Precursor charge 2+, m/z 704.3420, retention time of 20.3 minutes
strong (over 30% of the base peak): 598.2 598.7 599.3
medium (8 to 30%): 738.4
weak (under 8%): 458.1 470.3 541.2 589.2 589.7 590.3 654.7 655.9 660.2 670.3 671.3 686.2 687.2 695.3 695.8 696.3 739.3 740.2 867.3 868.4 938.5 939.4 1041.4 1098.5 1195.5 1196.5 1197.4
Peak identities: 738.4 y6 | 867.3 y7 | 938.5 y8 | 1195.5 y11 | 598.2 y11²⁺ | 670.3 b7 | 589.2 y11-H2O²⁺ | 695.3 parent-H2O²⁺ | 739.3 y6+i | 868.4 y7+i | 939.4 y8+i | 1196.5 y11+i
Putative peptide: VLPGCAEPWNHGK
P(correct): 99%
PTMs: none | Error: -5.0 ppm | Intensity explained: 50% | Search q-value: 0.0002 | From protein: Immunoglobulin heavy constant alpha 1 (IGHA1, P01876) | Protein's organism: Homo sapiens | Termini: one end was not made by the enzyme | Residues the ladder does not order: V1-L2, P3-C5, P8-K13

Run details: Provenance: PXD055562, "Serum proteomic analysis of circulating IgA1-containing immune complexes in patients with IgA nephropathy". The sample originates from Homo sapiens. The sample: material: blood serum; extract: monomeric IgA1 fraction. The proteins underwent trypsin digestion. Acquisition instrument: LTQ Orbitrap Velos. Fragment tolerance: 0.5 m/z.